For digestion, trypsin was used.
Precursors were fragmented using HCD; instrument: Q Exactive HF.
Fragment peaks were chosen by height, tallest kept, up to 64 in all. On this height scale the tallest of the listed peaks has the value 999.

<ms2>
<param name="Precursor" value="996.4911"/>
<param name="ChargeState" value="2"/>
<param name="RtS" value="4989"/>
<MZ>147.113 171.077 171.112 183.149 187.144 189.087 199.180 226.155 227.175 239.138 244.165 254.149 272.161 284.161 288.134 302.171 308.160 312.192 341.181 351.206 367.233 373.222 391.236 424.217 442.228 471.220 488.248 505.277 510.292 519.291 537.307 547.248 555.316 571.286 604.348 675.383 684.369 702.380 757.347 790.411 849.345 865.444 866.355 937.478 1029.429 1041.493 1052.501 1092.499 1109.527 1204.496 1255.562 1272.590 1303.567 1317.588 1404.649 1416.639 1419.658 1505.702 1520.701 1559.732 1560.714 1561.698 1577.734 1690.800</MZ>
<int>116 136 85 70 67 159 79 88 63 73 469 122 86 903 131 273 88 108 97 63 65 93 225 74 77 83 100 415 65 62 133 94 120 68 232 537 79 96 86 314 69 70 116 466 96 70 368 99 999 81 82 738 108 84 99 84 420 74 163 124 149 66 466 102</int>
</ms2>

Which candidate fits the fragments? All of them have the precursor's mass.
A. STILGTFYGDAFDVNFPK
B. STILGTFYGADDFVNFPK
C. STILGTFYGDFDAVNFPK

The answer is C.

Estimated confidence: 99%
Fragment matches:
y1 147.113
y2 244.165
y3 391.236
y4 505.277
y5 604.348
y6 675.383
y7 790.411
y8 937.478
y9 1052.501
y10 1109.527
y11 1272.590
y12 1419.658
y13 1520.701
y14 1577.734
y15 1690.800
b2 189.087
b3 302.171
b12 1317.588
y2-H2O 226.155
y3-H2O 373.222
y4-NH3 488.248
y10-NH3 1092.499
y11-NH3 1255.562
y14-H2O 1559.732
y14-NH3 1560.714
b2-H2O 171.077
b3-H2O 284.161
b6-H2O 555.316
b7-H2O 702.380
b8-H2O 865.444
int(LG) 171.112
int(IL-CO) 199.180
int(IL) 227.175
int(LGT-H2O) 254.149
int(LGT) 272.161